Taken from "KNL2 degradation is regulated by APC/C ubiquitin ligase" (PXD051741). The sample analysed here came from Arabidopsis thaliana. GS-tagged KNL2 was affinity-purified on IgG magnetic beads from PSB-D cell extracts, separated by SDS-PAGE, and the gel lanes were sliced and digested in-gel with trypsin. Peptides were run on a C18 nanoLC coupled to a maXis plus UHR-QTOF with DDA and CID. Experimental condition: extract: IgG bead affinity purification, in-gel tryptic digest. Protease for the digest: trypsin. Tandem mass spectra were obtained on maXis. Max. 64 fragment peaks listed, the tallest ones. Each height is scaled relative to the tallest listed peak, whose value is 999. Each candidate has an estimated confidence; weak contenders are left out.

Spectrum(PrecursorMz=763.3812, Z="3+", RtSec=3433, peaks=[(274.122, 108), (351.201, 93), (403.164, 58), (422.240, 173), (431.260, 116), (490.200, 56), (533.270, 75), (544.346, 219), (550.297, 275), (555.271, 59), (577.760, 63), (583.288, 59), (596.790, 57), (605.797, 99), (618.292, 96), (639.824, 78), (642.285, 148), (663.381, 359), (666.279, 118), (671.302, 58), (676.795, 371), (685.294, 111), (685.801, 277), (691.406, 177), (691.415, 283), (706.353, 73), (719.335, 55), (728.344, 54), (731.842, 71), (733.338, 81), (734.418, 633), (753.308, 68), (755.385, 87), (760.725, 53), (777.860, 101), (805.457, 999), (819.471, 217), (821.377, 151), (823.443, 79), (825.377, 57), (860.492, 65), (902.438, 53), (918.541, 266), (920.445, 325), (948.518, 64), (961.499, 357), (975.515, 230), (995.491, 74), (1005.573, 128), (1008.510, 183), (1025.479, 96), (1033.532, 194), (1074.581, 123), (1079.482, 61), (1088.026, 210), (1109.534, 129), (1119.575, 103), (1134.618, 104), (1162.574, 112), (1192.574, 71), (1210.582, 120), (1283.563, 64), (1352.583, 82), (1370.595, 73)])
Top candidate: IC[Carbamidomethyl]ESKPYFEESLAAIQAFGK
Reliability: 0.99
Other possibilities: n/a
PTMs: carbamidomethylation on C2; Monoisotopic mass: 2287.1195 Da; Error: +1.0 ppm; Bond coverage: 15 of 19; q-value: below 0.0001; Precursor neutral mass: 2287.122 Da; Order taken from the database: P6-F8, F18-K20
Fragment matches:
805.457: y8
734.418: y7
676.795: b11-H2O 2+
663.381: y6
685.801: b11 2+
550.297: y5
918.541: y9
1088.026: y19 2+
422.240: y4
642.285: b10 2+
1005.573: y10
666.279: int(PYFEE)
274.122: b2
1134.618: y11
777.860: b13 2+
1025.479: b8
618.292: b5
351.201: y3
1352.583: b11-H2O
733.338: b12-H2O 2+
533.270: y5-NH3
1370.595: b11
753.308: int(PYFEES)
1283.563: b10
577.760: b9 2+
403.164: b3
490.200: b4